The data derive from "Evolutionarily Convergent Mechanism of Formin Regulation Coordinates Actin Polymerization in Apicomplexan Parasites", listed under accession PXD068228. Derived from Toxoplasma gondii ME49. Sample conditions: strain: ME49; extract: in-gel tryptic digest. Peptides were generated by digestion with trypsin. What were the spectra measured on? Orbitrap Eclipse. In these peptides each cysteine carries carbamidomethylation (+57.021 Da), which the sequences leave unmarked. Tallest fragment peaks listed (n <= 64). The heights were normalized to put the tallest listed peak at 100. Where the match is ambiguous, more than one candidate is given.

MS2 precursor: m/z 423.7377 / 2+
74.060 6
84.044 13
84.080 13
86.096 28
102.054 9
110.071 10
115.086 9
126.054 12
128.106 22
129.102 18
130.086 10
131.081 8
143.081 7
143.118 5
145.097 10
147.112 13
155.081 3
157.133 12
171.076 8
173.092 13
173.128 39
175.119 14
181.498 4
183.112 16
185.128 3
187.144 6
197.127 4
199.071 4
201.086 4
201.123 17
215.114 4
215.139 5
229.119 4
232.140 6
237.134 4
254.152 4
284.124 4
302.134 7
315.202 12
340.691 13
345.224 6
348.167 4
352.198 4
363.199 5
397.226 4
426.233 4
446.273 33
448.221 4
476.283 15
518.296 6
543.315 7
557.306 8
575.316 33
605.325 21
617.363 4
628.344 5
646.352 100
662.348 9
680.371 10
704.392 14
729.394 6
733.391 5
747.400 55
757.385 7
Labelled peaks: y1 +R at 175.119, y2 +G at 232.140, y3 +L at 345.224, y4 +T at 446.273, y5 +E at 575.316, y6 +A at 646.352, y7 +T at 747.400, b2 +VT at 201.123, y2-NH3 at 215.114, y5-H2O at 557.306, y6-H2O at 628.344, y7-H2O at 729.394, b2-H2O at 183.112, b3-H2O at 254.152, a2 at 173.128, internal TA-CO at 145.097, internal TA-H2O at 155.081, internal TA at 173.092, internal TL-CO at 187.144, internal TL-H2O at 197.127, internal AE at 201.086, internal TL at 215.139, internal TAE-H2O at 284.124, internal TAE at 302.134, imm. T at 74.060, imm. E-H2O at 84.044, imm. L/I at 86.096, imm. E at 102.054
Ranking: {"VTAETLGR": 0.99}
PTMs: none | Chemical formula: C35H63N11O13 | Calculated mass: 845.4607 Da | Precursor error: +0.2 ppm | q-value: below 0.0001 | Protein's organism: Toxoplasma gondii | Precursor neutral mass: 845.461 Da
Further peaks fit a co-eluting peptide: AAVEITSR, charge 2, m/z 423.74; its peaks: b2 at 143.081, y3 at 363.199, y4 at 476.283, y5 at 605.325, y6 at 704.392